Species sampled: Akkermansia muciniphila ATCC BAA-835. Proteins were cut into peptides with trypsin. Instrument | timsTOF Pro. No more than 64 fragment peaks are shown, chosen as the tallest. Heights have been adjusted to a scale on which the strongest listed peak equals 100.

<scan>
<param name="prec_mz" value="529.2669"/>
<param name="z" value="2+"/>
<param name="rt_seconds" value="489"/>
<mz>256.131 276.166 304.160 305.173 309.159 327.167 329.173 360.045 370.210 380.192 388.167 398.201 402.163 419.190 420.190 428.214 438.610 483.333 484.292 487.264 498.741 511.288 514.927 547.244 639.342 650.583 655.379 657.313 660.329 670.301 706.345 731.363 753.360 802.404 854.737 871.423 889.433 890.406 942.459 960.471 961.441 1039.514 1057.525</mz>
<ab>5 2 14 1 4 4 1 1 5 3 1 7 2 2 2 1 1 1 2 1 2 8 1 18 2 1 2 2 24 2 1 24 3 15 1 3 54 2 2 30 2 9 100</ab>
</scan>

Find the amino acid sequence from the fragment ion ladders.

A neutral mass of 1056.519 Da follows from the precursor at m/z 529.2669 with charge 2+.

y ions: C-terminus first, starting mass water plus a proton (19.018):
y2 304.160: +285.142 = a gap that fits E + R, or V + W (order open)
y3 419.190: +115.030 = D
y4 547.244: +128.054 = Q
y5 660.329: +113.085 = L/I
y6 731.363: +71.034 = A
y7 802.404: +71.041 = A
y8 889.433: +87.029 = S
y9 960.471: +71.038 = A
Delta (MH+ - last y): 97.06 = P

b series from the N-terminal end, starting value H+ (1.007):
b(n) 256.131: +255.124 = a gap that this step does not resolve
b(n) 327.167: +71.036 = A
b(n) 398.201: +71.034 = A
b(n) 511.288: +113.087 = L/I
b(n) 639.342: +128.054 = Q
Remaining mass between the last b ion and MH+ - H2O: 400.17 = a gap that this step does not resolve

These steps get as far as PASAALQD(285.142 Da), leaving the gaps open. L stands for leucine or isoleucine, which have the same mass.

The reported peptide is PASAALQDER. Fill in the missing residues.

ER accounts for the 285.142 gap (calc. 285.144).
Peptide mass: 1056.520 Da (calculated).

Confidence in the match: very high
Fragment annotation:
b3	256.13
y2	304.16
b4-H2O	309.16
b4	327.17
a5	370.21
b5-H2O	380.19
b5	398.20
y3-NH3	402.16
y3	419.19
int ALQD	428.21
b6	511.29
y4	547.24
b7	639.34
y5	660.33
y6	731.36
y7	802.40
y8-H2O	871.42
y8	889.43
y9-H2O	942.46
y9	960.47
prec	1057.53